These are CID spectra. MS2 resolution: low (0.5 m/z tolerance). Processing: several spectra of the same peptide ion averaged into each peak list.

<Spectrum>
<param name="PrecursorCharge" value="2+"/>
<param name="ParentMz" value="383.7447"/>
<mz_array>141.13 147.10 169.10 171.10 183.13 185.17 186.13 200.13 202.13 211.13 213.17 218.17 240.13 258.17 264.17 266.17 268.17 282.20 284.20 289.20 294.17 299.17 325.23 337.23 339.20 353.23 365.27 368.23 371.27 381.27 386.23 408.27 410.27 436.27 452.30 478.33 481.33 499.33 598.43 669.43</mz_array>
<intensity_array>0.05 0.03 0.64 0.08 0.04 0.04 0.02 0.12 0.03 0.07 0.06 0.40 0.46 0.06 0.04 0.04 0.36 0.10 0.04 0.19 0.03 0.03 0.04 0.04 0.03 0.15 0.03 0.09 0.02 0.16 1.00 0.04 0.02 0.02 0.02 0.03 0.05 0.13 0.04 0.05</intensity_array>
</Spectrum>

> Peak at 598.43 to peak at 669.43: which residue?
gap=71.00; residue=alanine (A); residue mass=71.04

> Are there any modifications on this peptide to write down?
Nope.

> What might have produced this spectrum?
PAVLPAAK
Confidence: very high

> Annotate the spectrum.
141.13 a2+ | 147.10 y1+ | 169.10 b2+ | 200.13 y2-H2O+ | 218.17 y2+ | 240.13 a3+ | 268.17 b3+ | 289.20 y3+ | 353.23 a4+ | 368.23 y4-H2O+ | 381.27 b4+ | 386.23 y4+ | 478.33 b5+ | 481.33 y5-H2O+ | 499.33 y5+ | 598.43 y6+ | 669.43 y7+

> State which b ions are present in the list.
b2, b3, b4 and b5.

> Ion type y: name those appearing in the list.
y1, y2, y3, y4, y5, y6 and y7.

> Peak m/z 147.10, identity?
m/z: 147.10 | Ion: y1+ | Description: the last residue (K), charge 1+

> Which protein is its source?
Protein YIPF3 (Yipf3, Q6TUD4), residues 320 to 327.